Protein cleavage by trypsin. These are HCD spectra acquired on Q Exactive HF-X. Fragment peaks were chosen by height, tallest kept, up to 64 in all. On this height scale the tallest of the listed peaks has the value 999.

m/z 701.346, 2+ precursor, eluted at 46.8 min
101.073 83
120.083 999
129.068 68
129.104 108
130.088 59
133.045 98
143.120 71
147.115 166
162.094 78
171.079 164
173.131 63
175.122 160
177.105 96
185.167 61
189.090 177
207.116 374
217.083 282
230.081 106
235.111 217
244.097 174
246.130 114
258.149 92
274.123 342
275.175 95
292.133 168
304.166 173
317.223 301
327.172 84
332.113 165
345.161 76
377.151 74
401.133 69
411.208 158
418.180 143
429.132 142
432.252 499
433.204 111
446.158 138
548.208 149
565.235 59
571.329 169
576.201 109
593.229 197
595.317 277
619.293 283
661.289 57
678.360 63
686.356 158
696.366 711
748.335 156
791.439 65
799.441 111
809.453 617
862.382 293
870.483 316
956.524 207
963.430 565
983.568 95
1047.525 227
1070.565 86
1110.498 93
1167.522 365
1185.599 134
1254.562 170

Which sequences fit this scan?
* TDDNFITYN[Deamidated]GLK (very likely, 90%)

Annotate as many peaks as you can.
ion	m/z
imm. F	120.083
y(1)-H2O	129.104
y(1)-NH3	130.088
y(1)	147.115
a(2)	189.090
b(2)	217.083
int(DN)	230.081
y(3)	317.223
b(3)	332.113
int(DNF)	377.151
b(4)-NH3	429.132
y(4)	432.252
b(4)	446.158
a(5)	565.235
b(5)-NH3	576.201
b(5)	593.229
y(5)	595.317
y(6)-H2O	678.360
y(6)	696.366
y(7)-H2O	791.439
y(7)	809.453
y(8)	956.524
y(9)	1070.565
y(10)	1185.599

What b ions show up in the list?
b2, b3, b4 and b5.